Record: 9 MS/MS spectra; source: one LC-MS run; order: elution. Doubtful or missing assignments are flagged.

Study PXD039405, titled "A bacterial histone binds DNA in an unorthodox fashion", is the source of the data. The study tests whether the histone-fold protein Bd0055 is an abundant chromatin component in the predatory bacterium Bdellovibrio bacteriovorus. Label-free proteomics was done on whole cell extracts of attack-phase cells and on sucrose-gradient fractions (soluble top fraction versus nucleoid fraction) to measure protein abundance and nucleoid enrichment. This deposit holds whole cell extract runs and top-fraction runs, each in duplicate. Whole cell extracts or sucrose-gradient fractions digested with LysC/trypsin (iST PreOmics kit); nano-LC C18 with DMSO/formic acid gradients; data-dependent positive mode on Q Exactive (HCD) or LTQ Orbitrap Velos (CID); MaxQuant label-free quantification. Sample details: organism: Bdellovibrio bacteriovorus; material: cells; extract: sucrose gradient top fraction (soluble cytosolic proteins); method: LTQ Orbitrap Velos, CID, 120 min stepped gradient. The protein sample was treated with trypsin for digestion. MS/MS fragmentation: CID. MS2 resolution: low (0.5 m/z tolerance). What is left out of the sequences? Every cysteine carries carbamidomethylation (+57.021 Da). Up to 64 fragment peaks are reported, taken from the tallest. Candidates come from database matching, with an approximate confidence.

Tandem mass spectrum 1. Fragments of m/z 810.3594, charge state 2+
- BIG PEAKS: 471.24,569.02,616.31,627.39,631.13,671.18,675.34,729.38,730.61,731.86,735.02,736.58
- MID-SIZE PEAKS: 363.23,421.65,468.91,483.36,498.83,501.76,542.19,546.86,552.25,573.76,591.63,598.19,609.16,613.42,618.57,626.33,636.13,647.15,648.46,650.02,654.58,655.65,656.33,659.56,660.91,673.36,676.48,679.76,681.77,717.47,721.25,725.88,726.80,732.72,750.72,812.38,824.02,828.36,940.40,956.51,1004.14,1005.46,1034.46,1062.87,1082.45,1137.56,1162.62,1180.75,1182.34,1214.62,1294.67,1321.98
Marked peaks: none
Suggested sequence: no peptide assigned

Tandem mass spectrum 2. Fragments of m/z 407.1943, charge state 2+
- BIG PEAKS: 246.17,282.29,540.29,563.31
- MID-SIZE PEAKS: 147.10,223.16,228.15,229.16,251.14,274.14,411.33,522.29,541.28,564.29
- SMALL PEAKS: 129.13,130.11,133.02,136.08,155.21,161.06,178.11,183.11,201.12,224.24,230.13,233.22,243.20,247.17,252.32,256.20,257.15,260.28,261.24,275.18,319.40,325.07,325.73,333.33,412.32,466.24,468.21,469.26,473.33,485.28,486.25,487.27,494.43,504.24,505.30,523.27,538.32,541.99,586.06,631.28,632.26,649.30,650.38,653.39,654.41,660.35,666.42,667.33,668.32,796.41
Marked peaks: none
Suggested sequence: none found

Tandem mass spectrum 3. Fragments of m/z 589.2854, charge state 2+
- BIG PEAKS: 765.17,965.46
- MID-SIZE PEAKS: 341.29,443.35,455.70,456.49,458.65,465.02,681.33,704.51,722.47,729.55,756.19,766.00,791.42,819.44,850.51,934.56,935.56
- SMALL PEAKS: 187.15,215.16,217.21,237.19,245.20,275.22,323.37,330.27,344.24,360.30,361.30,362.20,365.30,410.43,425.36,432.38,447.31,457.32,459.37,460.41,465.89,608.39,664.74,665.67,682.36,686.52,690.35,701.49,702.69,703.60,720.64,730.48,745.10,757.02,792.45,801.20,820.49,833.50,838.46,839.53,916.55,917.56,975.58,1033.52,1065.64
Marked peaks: none
Suggested sequence: no reliable match

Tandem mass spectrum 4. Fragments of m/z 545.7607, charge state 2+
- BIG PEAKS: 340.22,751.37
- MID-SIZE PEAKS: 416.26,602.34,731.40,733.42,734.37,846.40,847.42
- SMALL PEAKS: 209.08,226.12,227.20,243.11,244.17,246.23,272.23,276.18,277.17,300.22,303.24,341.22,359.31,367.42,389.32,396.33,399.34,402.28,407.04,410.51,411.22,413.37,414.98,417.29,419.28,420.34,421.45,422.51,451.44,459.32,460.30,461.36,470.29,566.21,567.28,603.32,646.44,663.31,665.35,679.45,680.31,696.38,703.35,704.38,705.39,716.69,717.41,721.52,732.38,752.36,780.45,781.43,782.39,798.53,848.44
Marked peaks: none
Suggested sequence: unknown

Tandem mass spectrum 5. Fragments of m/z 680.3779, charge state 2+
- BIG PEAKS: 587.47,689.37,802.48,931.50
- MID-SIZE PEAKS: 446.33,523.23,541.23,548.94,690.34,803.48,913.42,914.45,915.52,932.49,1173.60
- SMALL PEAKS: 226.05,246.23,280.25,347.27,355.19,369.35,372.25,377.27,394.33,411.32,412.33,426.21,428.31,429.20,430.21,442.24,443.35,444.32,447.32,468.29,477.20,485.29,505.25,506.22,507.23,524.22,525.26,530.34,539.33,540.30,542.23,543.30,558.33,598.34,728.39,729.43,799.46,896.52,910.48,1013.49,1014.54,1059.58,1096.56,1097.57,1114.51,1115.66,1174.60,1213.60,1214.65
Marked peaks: none
Suggested sequence: none found

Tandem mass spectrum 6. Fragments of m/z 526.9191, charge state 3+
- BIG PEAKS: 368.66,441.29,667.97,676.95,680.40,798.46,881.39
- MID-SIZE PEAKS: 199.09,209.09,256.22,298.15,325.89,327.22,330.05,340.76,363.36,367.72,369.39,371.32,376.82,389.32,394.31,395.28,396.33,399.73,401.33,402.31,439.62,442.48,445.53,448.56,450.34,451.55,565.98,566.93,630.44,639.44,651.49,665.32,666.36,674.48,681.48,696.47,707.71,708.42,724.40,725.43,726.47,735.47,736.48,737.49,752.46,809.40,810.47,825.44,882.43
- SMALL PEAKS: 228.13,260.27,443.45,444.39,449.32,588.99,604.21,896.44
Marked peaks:
- 260.27: y2+ +IK
- 389.32: y3+ +E
- 680.40: y5+ +YQ
- 809.40: y6+ +E
- 896.44: y7+ +S
- 566.93: y9++ +HV
- 676.95: y11++ +GY
- 725.43: y12++ +P
- 450.34: b8++
- 209.09: b2-H2O+
- 665.32: b6-H2O+
- 881.39: b8-H2O+
- 441.29: b8-H2O++
- 199.09: a2+
- 256.22: a3+
- 666.36: b6-H2O+ isotope
- 681.48: y5+ isotope
- 882.43: b8-H2O+ isotope
Suggested sequence: EPGYHVSEYQEIK
Conf.: good, 95%
Elemental formula: C71H103N17O24 | Precursor error: -0.5 ppm | Share of listed intensity explained: 39% | Residues the ladder does not order: G3-Y4, H5-V6, Y9-Q10, I12-K13

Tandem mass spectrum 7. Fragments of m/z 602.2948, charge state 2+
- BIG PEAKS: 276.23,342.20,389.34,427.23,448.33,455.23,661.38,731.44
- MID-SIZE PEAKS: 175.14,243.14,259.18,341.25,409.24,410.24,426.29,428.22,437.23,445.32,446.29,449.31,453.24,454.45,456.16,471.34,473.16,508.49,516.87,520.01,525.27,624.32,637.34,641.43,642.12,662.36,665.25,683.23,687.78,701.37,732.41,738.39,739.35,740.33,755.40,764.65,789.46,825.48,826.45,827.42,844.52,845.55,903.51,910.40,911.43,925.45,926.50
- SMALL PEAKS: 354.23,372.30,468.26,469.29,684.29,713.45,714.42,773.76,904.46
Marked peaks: none
Suggested sequence: unassigned

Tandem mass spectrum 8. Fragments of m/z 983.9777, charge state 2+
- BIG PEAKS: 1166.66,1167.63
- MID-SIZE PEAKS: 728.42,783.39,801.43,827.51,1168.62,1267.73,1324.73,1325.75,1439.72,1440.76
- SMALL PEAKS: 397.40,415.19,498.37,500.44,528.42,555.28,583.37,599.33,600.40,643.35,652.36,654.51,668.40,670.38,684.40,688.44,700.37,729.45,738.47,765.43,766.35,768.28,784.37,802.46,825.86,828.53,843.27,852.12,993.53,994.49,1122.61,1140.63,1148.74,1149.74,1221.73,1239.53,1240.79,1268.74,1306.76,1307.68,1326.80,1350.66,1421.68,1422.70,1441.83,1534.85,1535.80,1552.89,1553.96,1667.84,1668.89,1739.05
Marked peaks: none
Suggested sequence: not identified

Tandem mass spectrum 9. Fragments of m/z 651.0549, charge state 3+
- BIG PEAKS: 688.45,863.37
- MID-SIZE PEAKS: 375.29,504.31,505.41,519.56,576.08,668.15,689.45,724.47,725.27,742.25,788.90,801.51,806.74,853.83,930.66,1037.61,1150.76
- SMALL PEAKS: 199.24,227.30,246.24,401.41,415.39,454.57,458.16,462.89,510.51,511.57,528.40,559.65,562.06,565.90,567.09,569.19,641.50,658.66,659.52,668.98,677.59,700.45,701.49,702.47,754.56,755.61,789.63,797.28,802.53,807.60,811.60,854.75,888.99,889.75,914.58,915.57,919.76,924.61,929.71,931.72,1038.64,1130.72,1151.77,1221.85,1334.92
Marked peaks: none
Suggested sequence: none found